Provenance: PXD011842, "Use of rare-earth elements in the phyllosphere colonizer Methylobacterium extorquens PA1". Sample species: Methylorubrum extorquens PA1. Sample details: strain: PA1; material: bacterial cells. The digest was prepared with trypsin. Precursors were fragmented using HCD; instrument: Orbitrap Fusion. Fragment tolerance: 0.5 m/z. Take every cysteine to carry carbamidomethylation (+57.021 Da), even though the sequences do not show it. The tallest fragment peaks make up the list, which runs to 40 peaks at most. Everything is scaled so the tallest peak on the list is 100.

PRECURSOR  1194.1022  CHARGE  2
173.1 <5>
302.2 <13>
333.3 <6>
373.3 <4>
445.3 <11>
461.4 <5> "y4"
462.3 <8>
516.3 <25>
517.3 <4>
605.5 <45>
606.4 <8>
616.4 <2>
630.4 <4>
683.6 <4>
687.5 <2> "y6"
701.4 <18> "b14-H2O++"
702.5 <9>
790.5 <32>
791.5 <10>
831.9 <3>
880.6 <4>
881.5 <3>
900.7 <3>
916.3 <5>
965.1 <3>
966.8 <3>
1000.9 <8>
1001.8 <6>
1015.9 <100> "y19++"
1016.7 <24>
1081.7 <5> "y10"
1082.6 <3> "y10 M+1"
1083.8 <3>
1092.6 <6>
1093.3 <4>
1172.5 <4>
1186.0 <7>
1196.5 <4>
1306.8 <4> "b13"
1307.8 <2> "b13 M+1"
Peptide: GANDPGRPDITPDIAPLPESAQR
Assignment confidence: 0.90
Precursor error: +0.9 ppm | Matched intensity: 34% | Bonds covered: 4 of 22 | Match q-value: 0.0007 | Source protein: GTP cyclohydrolase 1 (folE, Q84FV8) | Observed mass: 2386.190 Da | Residues whose order the peaks leave open: G1-D4, P5-D13, I14-L17, P18-E19, S20-R23